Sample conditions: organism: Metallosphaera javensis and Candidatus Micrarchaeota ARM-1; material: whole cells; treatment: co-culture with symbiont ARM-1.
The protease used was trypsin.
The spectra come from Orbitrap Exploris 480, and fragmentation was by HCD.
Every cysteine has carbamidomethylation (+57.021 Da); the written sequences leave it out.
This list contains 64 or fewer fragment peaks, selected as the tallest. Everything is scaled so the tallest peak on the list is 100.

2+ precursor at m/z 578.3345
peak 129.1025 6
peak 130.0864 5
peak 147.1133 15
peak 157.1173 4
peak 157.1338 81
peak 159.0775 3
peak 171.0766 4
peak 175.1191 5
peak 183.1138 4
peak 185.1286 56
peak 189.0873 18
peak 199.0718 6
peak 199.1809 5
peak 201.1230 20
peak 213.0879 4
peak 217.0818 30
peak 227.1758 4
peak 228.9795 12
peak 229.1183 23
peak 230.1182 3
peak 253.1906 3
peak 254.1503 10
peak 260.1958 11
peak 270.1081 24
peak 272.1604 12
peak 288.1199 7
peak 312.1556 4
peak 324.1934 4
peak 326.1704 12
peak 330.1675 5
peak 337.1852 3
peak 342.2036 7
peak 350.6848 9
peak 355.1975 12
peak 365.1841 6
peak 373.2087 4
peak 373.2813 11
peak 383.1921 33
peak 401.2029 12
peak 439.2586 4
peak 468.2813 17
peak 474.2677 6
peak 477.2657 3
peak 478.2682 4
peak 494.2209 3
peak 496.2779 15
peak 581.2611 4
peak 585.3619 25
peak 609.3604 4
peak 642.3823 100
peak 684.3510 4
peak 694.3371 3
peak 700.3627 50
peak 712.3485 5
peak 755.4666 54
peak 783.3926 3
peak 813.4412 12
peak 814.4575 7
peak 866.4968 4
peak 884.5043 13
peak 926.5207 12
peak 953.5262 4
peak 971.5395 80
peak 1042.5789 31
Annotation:
* 147.11 = y1 +K
* 260.20 = y2 +L
* 373.28 = y3 +L
* 585.36 = y5 +PD
* 642.38 = y6 +G
* 755.47 = y7 +I
* 884.50 = y8 +E
* 971.54 = y9 +S
* 1042.58 = y10 +A
* 185.13 = b2 +LA
* 272.16 = b3 +S
* 401.20 = b4 +E
* 783.39 = b8
* 129.10 = y1-H2O
* 130.09 = y1-NH3
* 866.50 = y8-H2O
* 953.53 = y9-H2O
* 477.27 = y9-H2O++
* 254.15 = b3-H2O
* 383.19 = b4-H2O
* 496.28 = b5-H2O
* 157.13 = a2
* 373.21 = a4
* 159.08 = int. AS
* 189.09 = int. SE-CO
* 199.07 = int. SE-H2O
* 199.18 = int. LL-CO
* 201.12 = int. DL-CO
* 213.09 = int. PD
* 217.08 = int. SE
* 227.18 = int. LL
* 229.12 = int. DL
* 270.11 = int. GPD
* 288.12 = int. ASE
* 312.16 = int. SEI-H2O
* 326.17 = int. PDL
* 330.17 = int. SEI
* 342.20 = int. DLL
* 439.26 = int. PDLL
Ranking:
* LASEIGPDLLK - 0.99
Elemental formula: C52H90N12O17
Precursor error: -0.2 ppm
Backbone bonds with an ion: 9 of 10
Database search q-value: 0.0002
Precursor neutral mass: 1154.654 Da
Order taken from the database: P7-D8